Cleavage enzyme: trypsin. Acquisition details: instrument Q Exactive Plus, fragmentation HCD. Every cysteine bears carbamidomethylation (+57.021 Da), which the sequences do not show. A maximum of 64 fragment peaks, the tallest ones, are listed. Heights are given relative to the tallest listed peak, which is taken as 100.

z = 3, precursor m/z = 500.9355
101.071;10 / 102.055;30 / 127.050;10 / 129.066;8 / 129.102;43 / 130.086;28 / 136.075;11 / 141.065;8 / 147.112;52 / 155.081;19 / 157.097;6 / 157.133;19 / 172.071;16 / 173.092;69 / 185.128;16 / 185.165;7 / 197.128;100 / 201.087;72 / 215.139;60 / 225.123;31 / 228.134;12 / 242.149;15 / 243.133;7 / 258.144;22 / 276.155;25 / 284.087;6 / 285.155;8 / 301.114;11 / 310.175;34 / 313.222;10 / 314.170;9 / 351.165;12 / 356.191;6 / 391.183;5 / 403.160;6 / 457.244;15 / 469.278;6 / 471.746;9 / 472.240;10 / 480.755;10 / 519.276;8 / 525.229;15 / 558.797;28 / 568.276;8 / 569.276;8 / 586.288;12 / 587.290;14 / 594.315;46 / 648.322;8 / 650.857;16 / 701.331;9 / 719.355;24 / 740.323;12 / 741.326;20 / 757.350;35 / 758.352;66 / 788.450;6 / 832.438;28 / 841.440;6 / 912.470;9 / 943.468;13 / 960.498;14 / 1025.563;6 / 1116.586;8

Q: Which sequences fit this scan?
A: AEIAGVQLAEKDEK
P(correct): 99%

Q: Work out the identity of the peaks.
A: [(147.112, "y1"), (276.155, "y2"), (391.183, "y3"), (519.276, "y4"), (648.322, "y5"), (719.355, "y6"), (832.438, "y7"), (960.498, "y8"), (480.755, "y8^2+"), (1116.586, "y10"), (558.797, "y10^2+"), (594.315, "y11^2+"), (650.857, "y12^2+"), (201.087, "b2"), (314.170, "b3"), (129.102, "y1-18"), (130.086, "y1-17"), (258.144, "y2-18"), (943.468, "y8-17"), (471.746, "y8-18^2+"), (472.240, "y8-17^2+"), (173.092, "a2"), (228.134, "internal AGV"), (242.149, "internal IAG"), (285.155, "internal GVQ"), (356.191, "internal AGVQ"), (101.071, "immonium Q"), (102.055, "immonium E")]

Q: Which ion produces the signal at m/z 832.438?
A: The ion y7 accounts for m/z 832.438: the last 7 residues (LAEKDEK), charge 1+.